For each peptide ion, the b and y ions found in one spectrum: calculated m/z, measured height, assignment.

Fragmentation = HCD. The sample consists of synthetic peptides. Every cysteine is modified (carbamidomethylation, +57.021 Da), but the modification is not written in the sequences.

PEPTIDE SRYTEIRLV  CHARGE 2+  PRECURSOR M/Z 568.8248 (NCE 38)
118.086 7 y1
231.170 12 y2
244.140 18 b2
319.151 2 b5++
387.271 8 y3
407.204 3 b3
453.743 42 b7++
500.355 66 y4
508.251 11 b4
510.285 5 b8++
525.309 4 y8++
629.398 22 y5
637.294 100 b5
730.446 47 y6
750.378 23 b6
893.509 68 y7

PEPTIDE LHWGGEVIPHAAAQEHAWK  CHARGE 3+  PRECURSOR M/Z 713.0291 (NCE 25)
147.113 3 y1
251.150 45 b2
333.192 3 y2
404.229 2 y3
437.230 16 b3
563.793 3 b10++
623.310 20 y11++
670.349 4 b13++
779.383 10 b7
798.389 7 y6
850.929 30 y16++
867.429 11 b16++
892.468 10 b8
902.948 3 b17++
940.464 7 y8
943.968 100 y17++
1011.501 8 y9
1012.498 3 y18++
1245.612 14 y11

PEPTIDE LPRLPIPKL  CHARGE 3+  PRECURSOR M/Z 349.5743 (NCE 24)
132.102 2 y1
179.128 2 y3++
184.126 1 b3++
211.144 1 b2
240.668 6 b4++
260.197 9 y2
284.197 2 y5++
289.195 35 b5++
345.737 2 b6++
357.250 63 y3
367.245 6 b3
418.789 3 y7++
458.311 4 b8++
467.316 100 y8++
470.334 2 y4
480.329 37 b4
567.386 2 y5
577.382 54 b5
680.471 1 y6
690.466 5 b6

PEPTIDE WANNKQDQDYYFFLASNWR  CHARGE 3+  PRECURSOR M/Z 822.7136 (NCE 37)
175.119 43 y1
258.124 18 b2
361.198 16 y2
475.241 12 y3
550.741 13 b9++
562.273 44 y4
633.310 100 y5
742.363 11 b6
746.394 88 y6
893.463 93 y7
1040.531 75 y8
1100.476 20 b9
1203.595 24 y9

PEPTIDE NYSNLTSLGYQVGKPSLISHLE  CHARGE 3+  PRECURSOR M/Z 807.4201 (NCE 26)
261.145 2 y2
278.114 58 b2
365.146 14 b3
398.203 11 y3
448.248 2 y8++
479.188 6 b4
485.235 15 y4
512.295 3 y9++
540.806 4 y10++
590.340 3 y11++
592.273 22 b5
598.320 5 y5
654.370 4 y12++
693.320 4 b6
735.901 5 y13++
763.386 4 b14++
764.412 29 y14++
780.352 2 b7
798.436 4 y7
820.954 16 y15++
864.470 37 y16++
895.488 37 y8
914.994 84 y17++
971.536 24 y18++
1028.557 31 y19++
1072.073 100 y20++
1080.605 16 y10
1153.605 2 y21++
1179.673 7 y11
1307.732 5 y12
1470.795 3 y13
1527.817 7 y14
1727.933 2 y16

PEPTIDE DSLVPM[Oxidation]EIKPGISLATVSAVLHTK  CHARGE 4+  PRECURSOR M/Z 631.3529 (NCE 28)
147.113 3 y1
203.066 6 b2
248.160 1 y2
316.150 15 b3
378.224 1 y7++
385.219 2 y3
415.219 7 b4
427.758 1 y8++
478.282 1 y9++
498.303 2 y4
597.372 2 y5
613.859 1 y12++
703.398 100 y20+++
736.420 22 y21+++
747.438 3 y15++
755.441 9 y7
774.115 4 y22+++
932.549 1 y18++
955.557 4 y9
1026.594 2 y10
1054.593 2 y20++

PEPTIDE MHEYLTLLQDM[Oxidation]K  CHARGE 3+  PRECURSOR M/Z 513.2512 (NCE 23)
147.113 3 y1
269.121 6 y4++
294.148 15 y2
325.663 36 y5++
337.652 1 b5++
382.205 18 y6++
388.176 20 b6++
398.149 5 b3
409.175 22 y3
432.728 8 y7++
444.718 11 b7++
501.260 8 b8++
537.234 95 y4
561.213 16 b4
650.318 100 y5
674.297 33 b5
763.402 34 y6
775.344 56 b6
864.450 10 y7
888.428 48 b7
1001.512 5 b8

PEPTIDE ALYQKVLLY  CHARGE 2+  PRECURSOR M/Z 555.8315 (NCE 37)
182.081 100 y1
185.128 43 b2
295.165 32 y2
348.192 15 b3
408.249 2 y3
463.771 1 y7++
476.250 15 b4
507.318 1 y4
604.345 16 b5
635.413 20 y5
703.414 52 b6
763.471 6 y6
816.498 25 b7
926.535 3 y7
929.582 2 b8

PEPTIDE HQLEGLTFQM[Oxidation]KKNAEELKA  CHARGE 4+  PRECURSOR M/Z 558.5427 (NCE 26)
218.150 20 y2
254.629 5 b4++
266.125 40 b2
283.140 9 b5++
330.682 1 y6++
331.234 29 y3
339.682 6 b6++
379.209 20 b3
387.703 3 y7++
390.206 41 b7++
393.213 2 y10+++
435.899 4 y11+++
451.751 7 y8++
460.277 9 y4
463.740 2 b8++
484.922 38 y12+++
486.590 2 b12+++
508.251 17 b4
515.798 5 y9++
518.605 80 y13+++
524.605 8 b13+++
527.769 5 b9++
548.284 10 b14+++
556.299 10 y14+++
565.273 100 b5
575.306 15 y15+++
589.316 32 y10++
589.319 32 y5
591.298 5 b15+++
601.287 3 b10++
618.321 8 y16+++
634.312 21 b16+++
653.345 33 y11++
656.015 26 y17+++
660.356 13 y6
672.007 26 b17+++
678.357 60 b6
698.701 14 y18+++
714.705 15 b18+++
726.879 61 y12++
729.382 5 b12++
774.399 5 y7
777.403 63 y13++
779.405 23 b7
862.456 11 y15++
926.473 4 b8
926.977 3 y16++
950.965 2 b16++
1054.532 1 b9